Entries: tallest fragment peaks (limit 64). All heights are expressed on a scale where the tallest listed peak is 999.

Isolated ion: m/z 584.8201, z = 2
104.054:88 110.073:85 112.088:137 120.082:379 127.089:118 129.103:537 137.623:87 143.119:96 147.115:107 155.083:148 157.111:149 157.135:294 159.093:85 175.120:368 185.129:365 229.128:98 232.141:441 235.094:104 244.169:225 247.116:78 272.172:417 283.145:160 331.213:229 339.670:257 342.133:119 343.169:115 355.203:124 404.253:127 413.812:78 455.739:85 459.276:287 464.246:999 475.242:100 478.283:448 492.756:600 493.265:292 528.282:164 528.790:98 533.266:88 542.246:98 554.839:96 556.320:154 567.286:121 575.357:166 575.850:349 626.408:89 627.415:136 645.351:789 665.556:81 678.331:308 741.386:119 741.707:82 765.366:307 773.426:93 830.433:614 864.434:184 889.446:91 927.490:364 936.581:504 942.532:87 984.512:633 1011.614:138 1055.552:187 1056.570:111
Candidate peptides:
1. LAGPGQWQGVR [99%]
Modifications: none
Calculated mass: 1167.6149 Da
Precursor mass error: +9.2 ppm
Share of listed intensity explained: 47%
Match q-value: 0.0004
Source protein: Thioester oxidase (C3Y92_08010, A0A4P6HPS5)
Protein positions: 46-56
Measured neutral mass: 1167.626 Da
Order taken from the database: G9-V10
Peak assignments: Imm-R-NH3 (112.088), int. GP-CO (127.089), int. GP (155.083), y1-H2O (157.111), a2 (157.135), Imm-W (159.093), y1 (175.120), b2 (185.129), int. PGQ (283.145), y3 (331.213), y8-NH3 2+ (455.739), y4 (459.276), y8 2+ (464.246), y9 2+ (492.756), y10 2+ (528.282), y5 (645.351), y6 (773.426), y7 (830.433), y8 (927.490), y9 (984.512), y10 (1055.552)

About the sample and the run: Recorded for this sample: material: cells; genotype: wild type; treatment: electron donor: ethanol; dose: 20 mM; medium: sulfate basal medium with cobalt and vitamin B12; time: mid-exponential phase. Enzymatic digestion was performed using trypsin. Acquisition: HCD on Orbitrap Exploris 480.